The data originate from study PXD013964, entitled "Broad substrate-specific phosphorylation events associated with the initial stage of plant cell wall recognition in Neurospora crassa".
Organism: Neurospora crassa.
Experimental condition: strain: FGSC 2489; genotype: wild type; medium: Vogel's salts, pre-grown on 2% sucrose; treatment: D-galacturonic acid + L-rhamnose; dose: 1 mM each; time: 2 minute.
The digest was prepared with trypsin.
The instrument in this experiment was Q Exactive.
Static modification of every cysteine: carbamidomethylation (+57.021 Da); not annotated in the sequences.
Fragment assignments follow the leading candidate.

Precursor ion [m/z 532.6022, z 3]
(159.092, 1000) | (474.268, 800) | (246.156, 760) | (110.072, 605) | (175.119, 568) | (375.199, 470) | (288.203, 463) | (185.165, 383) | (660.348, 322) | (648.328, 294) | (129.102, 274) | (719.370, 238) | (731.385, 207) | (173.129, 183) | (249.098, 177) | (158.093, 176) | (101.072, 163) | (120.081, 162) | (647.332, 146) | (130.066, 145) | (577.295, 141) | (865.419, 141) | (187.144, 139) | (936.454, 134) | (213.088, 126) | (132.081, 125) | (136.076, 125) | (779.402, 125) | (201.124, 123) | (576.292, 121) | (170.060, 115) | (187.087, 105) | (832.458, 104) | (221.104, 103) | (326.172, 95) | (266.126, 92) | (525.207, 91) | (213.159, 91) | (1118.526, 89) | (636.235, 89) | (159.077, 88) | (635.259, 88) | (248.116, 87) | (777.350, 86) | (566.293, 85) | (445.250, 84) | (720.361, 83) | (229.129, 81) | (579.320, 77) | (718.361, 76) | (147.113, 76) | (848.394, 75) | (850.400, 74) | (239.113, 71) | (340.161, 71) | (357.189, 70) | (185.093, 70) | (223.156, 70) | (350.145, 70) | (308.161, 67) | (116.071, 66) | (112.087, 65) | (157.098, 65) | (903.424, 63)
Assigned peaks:
- 159.092: imm(W)
- 474.268: y4
- 246.156: y2
- 110.072: imm(H)
- 175.119: y1
- 375.199: y3
- 185.165: a2
- 660.348: y5
- 731.385: y6
- 158.093: y1-NH3
- 101.072: imm(Q)
- 865.419: b8
- 936.454: b9
- 221.104: internal-HT-H2O
- 266.126: internal-QH
- 213.159: b2
- 1118.526: y10
- 229.129: y2-NH3
- 579.320: b5
- 848.394: b8-NH3
- 239.113: internal-HT
- 357.189: y3-H2O
- 112.087: imm(R-NH3)
- 903.424: y8
Best match: IVQHTNGDAWVEAR, near certain, 99%
Modified residues: none | Elemental formula: C69H106N22O22 | Mass error: -0.3 ppm | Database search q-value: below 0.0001 | From protein: Iron-sulfur cluster biogenesis chaperone, mitochondrial (hsp70-5, Q7RVX2) | Protein positions: 136-149